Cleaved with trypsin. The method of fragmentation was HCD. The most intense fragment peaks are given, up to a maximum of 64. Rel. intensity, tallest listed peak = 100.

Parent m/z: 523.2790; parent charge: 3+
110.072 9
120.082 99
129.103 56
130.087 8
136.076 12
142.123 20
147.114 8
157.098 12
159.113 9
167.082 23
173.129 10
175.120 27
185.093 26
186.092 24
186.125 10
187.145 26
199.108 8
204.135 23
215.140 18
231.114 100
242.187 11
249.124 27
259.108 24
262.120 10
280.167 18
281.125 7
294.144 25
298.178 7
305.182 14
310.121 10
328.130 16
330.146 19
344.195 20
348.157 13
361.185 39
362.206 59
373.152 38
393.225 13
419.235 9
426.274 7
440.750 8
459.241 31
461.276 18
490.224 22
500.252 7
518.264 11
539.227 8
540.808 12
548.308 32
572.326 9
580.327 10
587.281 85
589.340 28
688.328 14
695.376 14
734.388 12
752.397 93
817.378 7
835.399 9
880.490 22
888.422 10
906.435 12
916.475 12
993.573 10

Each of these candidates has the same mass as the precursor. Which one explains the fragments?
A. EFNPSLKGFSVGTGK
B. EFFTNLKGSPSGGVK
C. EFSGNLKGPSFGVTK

Result: A, EFNPSLKGFSVGTGK.

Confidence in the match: 99%
Explained peaks:
- F immonium, 120.082
- y8, 752.397
- y4, 362.206
- y1-18, 129.103
- b3-18, 373.152
- y6, 548.308
- y12^2, 589.340
- a2, 249.124
- internal-PS, 185.093
- b2-18, 259.108
- internal-PS-18, 167.082
- y2, 204.135
- y9, 880.490
- y4-18, 344.195
- internal-PSL-18, 280.167
- y5, 461.276
- b6, 688.328
- y7, 695.376
- y3, 305.182
- y12^3, 393.225
- y11^2, 540.808
- internal-VG, 157.098
- y8-18, 734.388
- internal-LK, 242.187
- y2-18, 186.125
- y10, 993.573
- internal-FN, 262.120
- y12-18^2, 580.327
- y1, 147.114
- y1-17, 130.087
- y9^2, 440.750
- internal-PSLK, 426.274
- internal-PSL, 298.178